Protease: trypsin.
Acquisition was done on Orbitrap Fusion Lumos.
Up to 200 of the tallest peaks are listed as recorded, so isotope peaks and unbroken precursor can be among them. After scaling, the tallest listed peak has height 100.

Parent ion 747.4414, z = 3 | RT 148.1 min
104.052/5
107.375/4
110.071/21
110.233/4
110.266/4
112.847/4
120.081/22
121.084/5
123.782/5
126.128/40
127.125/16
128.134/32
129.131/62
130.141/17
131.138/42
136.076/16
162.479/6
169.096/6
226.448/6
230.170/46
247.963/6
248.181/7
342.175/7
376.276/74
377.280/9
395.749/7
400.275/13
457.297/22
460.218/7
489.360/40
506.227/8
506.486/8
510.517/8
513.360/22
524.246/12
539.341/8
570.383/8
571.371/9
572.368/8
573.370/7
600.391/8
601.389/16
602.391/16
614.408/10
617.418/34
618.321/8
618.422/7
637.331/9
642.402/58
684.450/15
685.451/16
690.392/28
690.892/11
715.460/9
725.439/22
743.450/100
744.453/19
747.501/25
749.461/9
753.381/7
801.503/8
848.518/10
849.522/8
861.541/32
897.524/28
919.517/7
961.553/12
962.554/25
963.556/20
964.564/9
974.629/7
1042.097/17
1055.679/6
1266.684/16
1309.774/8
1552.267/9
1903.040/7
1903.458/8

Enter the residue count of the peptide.
It has 17 residues.

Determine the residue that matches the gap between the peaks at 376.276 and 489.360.
The spacing of 113.084 matches leucine or isoleucine (L/I), whose residue mass is 113.084.

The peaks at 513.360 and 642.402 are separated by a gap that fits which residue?
Delta = 129.042; match: glutamate (E) (residue mass 129.043).

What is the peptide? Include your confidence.
- [TMT6plex]-GLLETPGPTGNILMQLK[TMT6plex]	0.99

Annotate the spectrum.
[(743.450, "b5"), (376.276, "y1"), (129.131, "reporter"), (642.402, "b4"), (230.170, "cleaved tag"), (131.138, "reporter"), (126.128, "reporter"), (489.360, "y2"), (617.418, "y3"), (861.541, "y5"), (128.134, "reporter"), (897.524, "b7"), (725.439, "b5-18"), (513.360, "b3"), (744.453, "b5 13C"), (130.141, "reporter"), (127.125, "reporter"), (1266.684, "b11"), (400.275, "b2"), (524.246, "internal PGPTGN"), (614.408, "a4"), (715.460, "a5"), (377.280, "y1 13C"), (600.391, "y3-17"), (618.422, "y3 13C"), (974.629, "y6"), (104.052, "M immonium")]